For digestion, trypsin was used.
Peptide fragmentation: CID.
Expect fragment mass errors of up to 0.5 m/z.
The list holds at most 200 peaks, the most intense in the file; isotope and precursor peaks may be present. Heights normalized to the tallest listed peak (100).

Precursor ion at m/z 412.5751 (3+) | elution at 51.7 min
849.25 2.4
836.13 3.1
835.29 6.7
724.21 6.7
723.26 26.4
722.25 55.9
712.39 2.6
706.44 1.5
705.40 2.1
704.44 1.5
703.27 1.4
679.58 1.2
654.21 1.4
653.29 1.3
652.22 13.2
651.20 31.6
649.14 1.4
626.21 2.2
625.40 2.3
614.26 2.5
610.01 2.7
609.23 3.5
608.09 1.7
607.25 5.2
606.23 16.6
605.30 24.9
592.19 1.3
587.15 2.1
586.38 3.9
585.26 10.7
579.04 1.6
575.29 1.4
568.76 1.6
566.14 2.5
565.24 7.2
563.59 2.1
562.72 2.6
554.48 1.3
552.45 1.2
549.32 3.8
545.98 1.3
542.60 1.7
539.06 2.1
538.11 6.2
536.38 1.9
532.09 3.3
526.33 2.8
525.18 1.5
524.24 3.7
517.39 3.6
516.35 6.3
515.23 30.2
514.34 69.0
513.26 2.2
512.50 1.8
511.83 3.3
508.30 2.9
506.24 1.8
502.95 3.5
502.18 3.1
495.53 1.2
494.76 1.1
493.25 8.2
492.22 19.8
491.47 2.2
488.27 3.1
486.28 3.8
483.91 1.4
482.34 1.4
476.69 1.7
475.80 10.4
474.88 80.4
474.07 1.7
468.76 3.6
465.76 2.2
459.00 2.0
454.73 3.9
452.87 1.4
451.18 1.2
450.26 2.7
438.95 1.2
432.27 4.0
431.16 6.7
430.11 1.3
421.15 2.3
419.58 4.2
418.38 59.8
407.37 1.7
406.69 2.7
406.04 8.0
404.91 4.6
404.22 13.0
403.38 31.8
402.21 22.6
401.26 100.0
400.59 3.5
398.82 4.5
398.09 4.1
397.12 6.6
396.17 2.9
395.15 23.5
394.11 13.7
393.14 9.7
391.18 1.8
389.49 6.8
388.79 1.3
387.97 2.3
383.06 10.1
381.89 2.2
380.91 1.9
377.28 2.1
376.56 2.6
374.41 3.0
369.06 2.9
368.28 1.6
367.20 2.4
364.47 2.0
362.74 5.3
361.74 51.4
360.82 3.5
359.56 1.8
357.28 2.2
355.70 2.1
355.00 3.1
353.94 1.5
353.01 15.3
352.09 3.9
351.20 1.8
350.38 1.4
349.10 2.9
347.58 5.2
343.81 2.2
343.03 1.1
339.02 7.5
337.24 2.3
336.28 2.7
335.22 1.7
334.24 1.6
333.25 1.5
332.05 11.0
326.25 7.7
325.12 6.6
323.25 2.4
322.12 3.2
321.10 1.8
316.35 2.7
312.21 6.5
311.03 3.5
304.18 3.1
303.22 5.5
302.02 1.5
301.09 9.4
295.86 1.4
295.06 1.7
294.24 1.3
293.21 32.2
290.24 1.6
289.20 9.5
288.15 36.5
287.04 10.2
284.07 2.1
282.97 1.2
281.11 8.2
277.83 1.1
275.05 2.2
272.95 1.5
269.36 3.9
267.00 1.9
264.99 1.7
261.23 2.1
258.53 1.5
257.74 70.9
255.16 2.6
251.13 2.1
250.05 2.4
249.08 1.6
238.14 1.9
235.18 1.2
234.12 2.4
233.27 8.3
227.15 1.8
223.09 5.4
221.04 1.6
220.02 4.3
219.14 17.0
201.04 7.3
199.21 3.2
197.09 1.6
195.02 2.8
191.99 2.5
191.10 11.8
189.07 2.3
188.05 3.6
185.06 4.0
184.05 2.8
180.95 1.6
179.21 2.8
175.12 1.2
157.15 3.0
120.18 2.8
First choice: AHVDDLAILIR
Confidence in the match: 0.98
PTMs: none
Chemical formula: C55H94N16O16
Calculated monoisotopic mass: 1234.7034 Da
Precursor error: +0.1 ppm
Intensity explained: 51%
Bonds covered: 4 of 10
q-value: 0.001
Neutral mass: 1234.703 Da
Order not fixed by the main ion series: A1-L6, I10-R11
Fragment annotation:
* 288.15 = y2+
* 401.26 = y3+
* 514.34 = y4+
* 257.74 = y4++
* 585.26 = y5+
* 293.21 = y5++
* 651.20 = b6+
* 722.25 = b7+
* 361.74 = b7++
* 418.38 = b8++
* 474.88 = b9++
* 191.10 = b2-H2O+
* 395.15 = a4+
* 402.21 = y3+ isotope
* 515.23 = y4+ isotope
* 586.38 = y5+ isotope
* 652.22 = b6+ isotope
* 723.26 = b7+ isotope